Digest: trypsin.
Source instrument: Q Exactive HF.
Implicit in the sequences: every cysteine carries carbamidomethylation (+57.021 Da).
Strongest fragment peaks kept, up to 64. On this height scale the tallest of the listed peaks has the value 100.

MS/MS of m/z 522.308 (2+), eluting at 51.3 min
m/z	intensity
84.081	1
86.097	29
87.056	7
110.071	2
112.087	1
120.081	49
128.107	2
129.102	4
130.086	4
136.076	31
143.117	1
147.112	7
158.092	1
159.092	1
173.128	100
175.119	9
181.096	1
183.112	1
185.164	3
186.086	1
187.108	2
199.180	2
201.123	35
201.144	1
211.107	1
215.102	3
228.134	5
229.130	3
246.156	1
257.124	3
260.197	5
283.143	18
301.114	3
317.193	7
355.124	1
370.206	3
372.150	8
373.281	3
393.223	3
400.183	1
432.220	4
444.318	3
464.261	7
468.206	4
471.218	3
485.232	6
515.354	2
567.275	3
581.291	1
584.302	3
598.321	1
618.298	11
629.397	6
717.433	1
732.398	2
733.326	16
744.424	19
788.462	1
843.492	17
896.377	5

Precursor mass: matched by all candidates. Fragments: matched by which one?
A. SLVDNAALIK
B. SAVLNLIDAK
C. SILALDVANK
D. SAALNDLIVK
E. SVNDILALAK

SLVDNAALIK, candidate A. How many b and y ions match? 9 for A, 1 for B, 3 for C, 1 for D and 3 for E.

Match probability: 0.99
Peak labels: 84.081 [Imm-K-NH3]; 86.097 [Imm-L/I]; 87.056 [Imm-N]; 129.102 [y1-H2O]; 130.086 [y1-NH3]; 147.112 [y1]; 158.092 [int NA-CO]; 173.128 [a2]; 183.112 [b2-H2O]; 186.086 [int NA]; 187.108 [int VD-CO]; 201.123 [b2]; 215.102 [int VD]; 257.124 [int NAA]; 260.197 [y2]; 301.114 [int DNA]; 370.206 [int NAAL]; 372.150 [int DNAA]; 373.281 [y3]; 400.183 [int VDNA]; 444.318 [y4]; 515.354 [y5]; 629.397 [y6]; 744.424 [y7]; 843.492 [y8]
Probable second peptide in the scan: FYDWDAAR/2 at m/z 522.23, with 175.119 [y1]; 246.156 [y2]; 317.193 [y3]; 432.220 [y4]; 618.298 [y5]; 733.326 [y6]